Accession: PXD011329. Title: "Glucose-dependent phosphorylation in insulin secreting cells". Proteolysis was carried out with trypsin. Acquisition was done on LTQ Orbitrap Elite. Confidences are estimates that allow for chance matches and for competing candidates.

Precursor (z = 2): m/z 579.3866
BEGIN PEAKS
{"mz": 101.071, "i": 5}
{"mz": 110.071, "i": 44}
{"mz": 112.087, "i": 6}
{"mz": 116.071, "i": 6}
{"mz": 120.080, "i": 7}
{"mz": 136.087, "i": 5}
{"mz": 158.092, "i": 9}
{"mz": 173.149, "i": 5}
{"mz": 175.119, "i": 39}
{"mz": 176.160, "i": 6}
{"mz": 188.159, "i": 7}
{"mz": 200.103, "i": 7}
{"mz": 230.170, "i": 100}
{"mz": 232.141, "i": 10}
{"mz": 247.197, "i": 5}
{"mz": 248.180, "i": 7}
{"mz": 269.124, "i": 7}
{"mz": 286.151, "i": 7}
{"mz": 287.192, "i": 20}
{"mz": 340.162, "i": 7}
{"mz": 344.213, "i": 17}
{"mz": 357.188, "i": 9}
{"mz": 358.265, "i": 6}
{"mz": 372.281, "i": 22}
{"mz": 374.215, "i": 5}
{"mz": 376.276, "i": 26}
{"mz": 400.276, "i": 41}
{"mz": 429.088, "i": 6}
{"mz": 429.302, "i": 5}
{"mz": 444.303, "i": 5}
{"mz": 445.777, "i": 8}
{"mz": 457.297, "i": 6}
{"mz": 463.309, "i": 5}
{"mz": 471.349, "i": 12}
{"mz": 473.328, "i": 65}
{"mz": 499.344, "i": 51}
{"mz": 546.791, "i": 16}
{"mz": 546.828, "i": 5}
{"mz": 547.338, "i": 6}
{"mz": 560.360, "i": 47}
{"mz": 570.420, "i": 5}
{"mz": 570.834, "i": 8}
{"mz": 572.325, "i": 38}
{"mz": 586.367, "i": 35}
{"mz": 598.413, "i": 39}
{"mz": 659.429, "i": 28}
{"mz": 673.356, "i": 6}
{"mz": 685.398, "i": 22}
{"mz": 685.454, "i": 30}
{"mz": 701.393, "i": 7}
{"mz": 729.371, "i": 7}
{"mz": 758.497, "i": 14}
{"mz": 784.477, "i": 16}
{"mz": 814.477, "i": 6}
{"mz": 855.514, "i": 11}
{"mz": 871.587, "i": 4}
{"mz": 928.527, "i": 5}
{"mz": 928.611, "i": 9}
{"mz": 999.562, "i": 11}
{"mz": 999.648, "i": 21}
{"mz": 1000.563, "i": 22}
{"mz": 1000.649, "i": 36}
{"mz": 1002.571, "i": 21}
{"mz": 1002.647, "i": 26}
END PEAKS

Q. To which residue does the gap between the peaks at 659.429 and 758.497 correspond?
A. A difference of 99.068 is observed; it matches valine (V), residue mass 99.068.

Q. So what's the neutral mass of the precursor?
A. Multiplying (m/z − 1.00728) by 2 gives a neutral mass of 1156.759 Da.

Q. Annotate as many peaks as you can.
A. 230.17 (tag ion), 287.19 (b1), 358.27 (y1-H2O), 372.28 (a2), 376.28 (y1), 400.28 (b2), 471.35 (a3), 473.33 (y2), 499.34 (b3), 560.36 (y3), 570.42 (a4), 598.41 (b4), 659.43 (y4), 758.50 (y5), 871.59 (y6)

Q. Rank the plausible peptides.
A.
1. (+229.16)-GLVVSPK(+229.16), very likely
2. (+229.16)-AVVVSPK(+229.16), long shot
Different peptides fit this precursor.

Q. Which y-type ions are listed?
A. y1, y2, y3, y4, y5 and y6.

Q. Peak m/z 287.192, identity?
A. The ion b1 gives the peak at m/z 287.192; it corresponds to the first residue (G), charge 1+.

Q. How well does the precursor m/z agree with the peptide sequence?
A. The calculated m/z is 579.3865, so the error is +0.1 ppm.